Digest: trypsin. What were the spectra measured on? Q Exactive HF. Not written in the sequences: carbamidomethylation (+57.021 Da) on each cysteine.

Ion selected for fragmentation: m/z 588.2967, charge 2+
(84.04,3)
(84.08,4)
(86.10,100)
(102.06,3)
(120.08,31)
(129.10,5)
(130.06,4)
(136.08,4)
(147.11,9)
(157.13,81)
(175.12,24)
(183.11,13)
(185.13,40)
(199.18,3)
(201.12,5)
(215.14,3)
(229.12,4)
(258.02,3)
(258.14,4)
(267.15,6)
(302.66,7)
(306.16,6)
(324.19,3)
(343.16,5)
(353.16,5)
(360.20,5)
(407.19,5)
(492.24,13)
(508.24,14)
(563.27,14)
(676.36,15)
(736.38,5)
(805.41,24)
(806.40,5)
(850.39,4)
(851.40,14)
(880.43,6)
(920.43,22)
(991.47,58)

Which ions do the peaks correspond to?
175.12 → y1
306.16 → y2
492.24 → y3
563.27 → y4
676.36 → y5
805.41 → y6
920.43 → y7
991.47 → y8
185.13 → b2
157.13 → a2
84.04 → imm. E-H2O
86.10 → imm. L/I
102.06 → imm. E

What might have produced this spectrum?
AIADELAWMR
P(correct): 0.99

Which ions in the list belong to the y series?
y1, y2, y3, y4, y5, y6, y7 and y8.

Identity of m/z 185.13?
mz=185.13; ion=b2; description=the first 2 residues (AI), charge 1+